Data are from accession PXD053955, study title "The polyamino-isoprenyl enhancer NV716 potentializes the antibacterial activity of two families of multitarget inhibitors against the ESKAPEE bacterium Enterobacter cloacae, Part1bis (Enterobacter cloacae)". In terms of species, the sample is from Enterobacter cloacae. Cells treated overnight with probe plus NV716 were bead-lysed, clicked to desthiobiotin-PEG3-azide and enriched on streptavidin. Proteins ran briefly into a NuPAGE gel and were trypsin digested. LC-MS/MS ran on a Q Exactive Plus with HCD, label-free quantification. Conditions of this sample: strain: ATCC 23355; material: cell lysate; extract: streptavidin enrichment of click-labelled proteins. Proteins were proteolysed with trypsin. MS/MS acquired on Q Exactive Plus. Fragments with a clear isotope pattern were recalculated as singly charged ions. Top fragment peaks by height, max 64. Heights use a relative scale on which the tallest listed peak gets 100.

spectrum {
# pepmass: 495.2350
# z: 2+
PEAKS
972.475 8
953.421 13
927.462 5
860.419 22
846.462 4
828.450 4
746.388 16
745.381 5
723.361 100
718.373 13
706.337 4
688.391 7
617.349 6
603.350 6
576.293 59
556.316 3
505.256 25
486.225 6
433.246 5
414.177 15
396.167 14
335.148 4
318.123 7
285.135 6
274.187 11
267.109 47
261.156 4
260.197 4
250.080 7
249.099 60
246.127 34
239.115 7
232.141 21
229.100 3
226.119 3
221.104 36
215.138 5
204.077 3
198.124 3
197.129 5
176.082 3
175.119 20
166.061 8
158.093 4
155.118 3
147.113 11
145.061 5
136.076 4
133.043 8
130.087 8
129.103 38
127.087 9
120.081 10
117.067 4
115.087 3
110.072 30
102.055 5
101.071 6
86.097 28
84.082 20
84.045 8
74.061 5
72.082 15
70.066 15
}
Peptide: EHFAGLC(cam)R - 0.99
Modifications: carbamidomethylation on C7
Molecular formula: C42H64N14O12S
Monoisotopic mass: 988.4549 Da
Mass error: +0.6 ppm
Share of listed intensity explained: 56%
From protein: Histidine--tRNA ligase (hisS, A0A7H8UED9)
Position in protein: 235-242
Observed mass: 988.455 Da
Residues the ladder does not order: G5-L6
What each peak is: 175.119 is y1 | 335.148 is y2 | 505.256 is y4 | 576.293 is y5 | 723.361 is y6 | 860.419 is y7 | 267.109 is b2 | 414.177 is b3 | 158.093 is y1-NH3 | 318.123 is y2-NH3 | 706.337 is y6-NH3 | 249.099 is b2-H2O | 396.167 is b3-H2O | 102.055 is a1 | 239.115 is a2 | 486.225 is prec-H2O++ | 285.135 is internal HF | 84.045 is Imm-E-H2O | 86.097 is Imm-L/I | 110.072 is Imm-H | 120.081 is Imm-F | 133.043 is Imm-C(cam)